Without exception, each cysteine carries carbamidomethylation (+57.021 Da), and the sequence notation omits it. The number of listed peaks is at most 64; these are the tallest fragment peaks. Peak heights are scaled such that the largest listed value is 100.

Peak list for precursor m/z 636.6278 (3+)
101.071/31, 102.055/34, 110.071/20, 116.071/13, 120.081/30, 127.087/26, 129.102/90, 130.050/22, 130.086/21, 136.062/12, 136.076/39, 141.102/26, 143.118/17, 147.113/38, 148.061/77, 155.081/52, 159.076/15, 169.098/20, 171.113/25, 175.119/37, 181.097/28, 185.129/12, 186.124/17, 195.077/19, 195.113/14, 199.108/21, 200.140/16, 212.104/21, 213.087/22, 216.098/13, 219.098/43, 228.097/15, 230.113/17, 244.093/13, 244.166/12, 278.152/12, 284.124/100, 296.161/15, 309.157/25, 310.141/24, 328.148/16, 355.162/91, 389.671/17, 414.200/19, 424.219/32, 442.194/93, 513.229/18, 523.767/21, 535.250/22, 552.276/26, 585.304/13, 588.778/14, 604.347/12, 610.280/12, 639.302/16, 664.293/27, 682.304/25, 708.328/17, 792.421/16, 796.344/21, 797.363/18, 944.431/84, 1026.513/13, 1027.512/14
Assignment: [Delta:H(2)C(2)]-AGEAPTENPAPPTQQSSAE - 0.40
Precursor neutral mass: 1906.862 Da
Assignments:
101.071	imm(Q)
102.055	imm(E)
127.087	a2
130.050	y1-H2O
148.061	y1
155.081	b2
219.098	y2
278.152	internal PPT-H2O
284.124	b3
296.161	internal PPT
310.141	internal PTE-H2O
328.148	internal PTE
355.162	b4
424.219	internal PPTQ
442.194	internal PTEN
535.250	b6-H2O
552.276	internal PPTQQ
610.280	internal PTENPA
664.293	b7-H2O
682.304	b7
796.344	b8
944.431	y9

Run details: Organisms in this study: Escherichia coli and Homo sapiens. The study presents Orthogonal Organic Phase Separation (OOPS), a method that enriches RNA-binding proteins from the interface of an acid guanidinium-phenol-chloroform extraction, for proteomics. It is applied to human cell lines and E. coli, including UV-crosslinked versus non-crosslinked samples and a cell-cycle arrest model. Experimental condition: strain: HEK-293; material: cells; method: Q Exactive, data-dependent HCD, unlabeled. The peptides result from digestion with trypsin. Fragmentation = HCD.